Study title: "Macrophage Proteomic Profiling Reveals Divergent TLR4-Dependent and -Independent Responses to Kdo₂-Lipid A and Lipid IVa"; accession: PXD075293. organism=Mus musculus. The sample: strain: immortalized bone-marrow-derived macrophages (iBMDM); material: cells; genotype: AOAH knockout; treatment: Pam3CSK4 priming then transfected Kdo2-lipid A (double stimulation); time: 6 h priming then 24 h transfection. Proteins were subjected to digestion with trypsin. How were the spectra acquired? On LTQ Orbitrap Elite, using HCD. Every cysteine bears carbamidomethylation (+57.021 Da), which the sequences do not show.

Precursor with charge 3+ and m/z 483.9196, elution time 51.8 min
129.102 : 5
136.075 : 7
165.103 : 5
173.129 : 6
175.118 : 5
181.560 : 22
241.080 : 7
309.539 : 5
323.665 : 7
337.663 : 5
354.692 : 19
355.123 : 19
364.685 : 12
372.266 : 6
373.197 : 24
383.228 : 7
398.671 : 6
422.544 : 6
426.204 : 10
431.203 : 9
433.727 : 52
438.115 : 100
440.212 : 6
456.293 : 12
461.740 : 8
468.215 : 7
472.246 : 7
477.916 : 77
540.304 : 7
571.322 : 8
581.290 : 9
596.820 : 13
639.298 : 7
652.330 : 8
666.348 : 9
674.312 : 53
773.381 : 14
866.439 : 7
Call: QENLVGTHDAPIR
Estimated confidence: confident
Competing matches: -
Formula: C61H100N20O21; Monoisotopic mass: 1448.7372 Da; Precursor error: -0.2 ppm; Intensity explained: 40%; Bonds covered: 6 of 12; From protein: Mitotic checkpoint protein BUB3 (Bub3, Q9WVA3); Position in protein: 88-100; Taxon: Mus musculus
Peak identities:
mz,ion
175.118,y1
241.080,b2-17
354.692,y6(2+)
355.123,b3-17
433.727,y8(2+)
440.212,b8(2+)
456.293,y4
468.215,b4-17
477.916,prec-18(3+)
571.322,y5
596.820,y11(2+)
652.330,y12-18(2+)
866.439,y8